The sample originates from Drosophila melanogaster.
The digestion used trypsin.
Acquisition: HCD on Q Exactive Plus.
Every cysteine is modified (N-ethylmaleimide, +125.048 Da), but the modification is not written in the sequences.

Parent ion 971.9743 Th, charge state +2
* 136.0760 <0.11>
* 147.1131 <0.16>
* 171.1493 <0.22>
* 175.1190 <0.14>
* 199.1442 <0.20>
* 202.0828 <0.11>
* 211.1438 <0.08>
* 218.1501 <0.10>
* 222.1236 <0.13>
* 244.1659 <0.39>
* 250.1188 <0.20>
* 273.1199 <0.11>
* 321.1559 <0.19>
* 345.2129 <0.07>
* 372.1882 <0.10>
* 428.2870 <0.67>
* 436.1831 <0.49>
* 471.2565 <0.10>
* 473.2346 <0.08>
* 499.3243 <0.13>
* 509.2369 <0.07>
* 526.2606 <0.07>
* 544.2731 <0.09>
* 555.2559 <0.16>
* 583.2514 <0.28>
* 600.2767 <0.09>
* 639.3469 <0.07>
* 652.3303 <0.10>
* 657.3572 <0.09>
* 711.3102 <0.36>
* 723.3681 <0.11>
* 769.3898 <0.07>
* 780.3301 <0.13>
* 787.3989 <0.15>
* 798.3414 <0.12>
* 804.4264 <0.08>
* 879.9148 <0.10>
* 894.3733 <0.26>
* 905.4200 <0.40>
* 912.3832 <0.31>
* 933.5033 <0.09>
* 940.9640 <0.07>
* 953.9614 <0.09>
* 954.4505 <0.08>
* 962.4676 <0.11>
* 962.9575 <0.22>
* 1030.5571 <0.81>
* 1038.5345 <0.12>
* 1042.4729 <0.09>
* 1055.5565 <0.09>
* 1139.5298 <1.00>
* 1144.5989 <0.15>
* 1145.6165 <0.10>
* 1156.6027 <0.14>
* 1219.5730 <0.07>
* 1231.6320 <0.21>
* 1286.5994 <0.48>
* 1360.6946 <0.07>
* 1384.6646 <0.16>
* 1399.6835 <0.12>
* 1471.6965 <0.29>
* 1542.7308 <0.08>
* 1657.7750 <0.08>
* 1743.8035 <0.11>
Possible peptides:
1. LATGSNIFPHPECIYR, probability 99%
Formula: C88H131N23O25S
Calculated mass: 1941.9407 Da
Mass error: -3.4 ppm
Protein match: Not1, isoform H (Not1, A0A0B4LEZ3)
Protein positions: 464-479
Matched peaks:
  175.1190 y1
  905.4200 y6
  1042.4729 y7
  1139.5298 y8
  1286.5994 y9
  1399.6835 y10
  1657.7750 y13
  879.9148 y14++
  544.2731 b6
  657.3572 b7
  804.4264 b8
  1038.5345 b10
  321.1559 y2-NH3
  526.2606 b6-H2O
  639.3469 b7-H2O
  787.3989 b8-NH3
  372.1882 int. GSNI
  136.0760 immonium Y
Probable second peptide in the scan: VVSNASCTTNCLAPLAK, 2+, precursor 971.47. Ions: y1 147.1131, b2 199.1442, y2 218.1501, y4 428.2870, b5 471.2565, y5 499.3243, y9 1055.5565, y10 1156.6027, y11 1384.6646, y12 1471.6965, y13 1542.7308, y15 1743.8035